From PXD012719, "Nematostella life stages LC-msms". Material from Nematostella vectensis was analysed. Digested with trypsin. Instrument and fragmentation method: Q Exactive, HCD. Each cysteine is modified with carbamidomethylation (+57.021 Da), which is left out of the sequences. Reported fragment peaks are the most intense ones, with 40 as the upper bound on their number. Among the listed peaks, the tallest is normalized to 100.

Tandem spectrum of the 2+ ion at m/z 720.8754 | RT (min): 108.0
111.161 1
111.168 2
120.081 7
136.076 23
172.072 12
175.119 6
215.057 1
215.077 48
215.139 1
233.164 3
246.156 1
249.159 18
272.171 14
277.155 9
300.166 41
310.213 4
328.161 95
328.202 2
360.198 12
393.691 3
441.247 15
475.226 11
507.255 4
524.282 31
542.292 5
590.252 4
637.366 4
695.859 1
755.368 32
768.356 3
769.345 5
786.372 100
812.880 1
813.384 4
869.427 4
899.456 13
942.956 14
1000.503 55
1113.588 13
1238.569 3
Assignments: {"y1": 175.119, "b2": 215.077, "internal IT": 215.139, "y2": 246.156, "a3": 300.166, "internal IPV": 310.213, "b3": 328.161, "y3": 360.198, "y7^2": 393.691, "b4": 441.247, "y4": 475.226, "b5-18": 524.282, "b5": 542.292, "y5": 590.252, "b6-18": 637.366, "y7-18": 768.356, "y7-17": 769.345, "y7": 786.372, "y8": 899.456, "y9": 1000.503, "y10": 1113.588}
Interpretation: (+43.01)-GNLITIPVDDNAR
P(correct): 0.90
Elemental formula: C60H101N19O22; Backbone bonds with an ion: 10 of 12; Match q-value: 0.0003; Precursor neutral mass: 1439.736 Da; Order taken from the database: G1-N2, P7-V8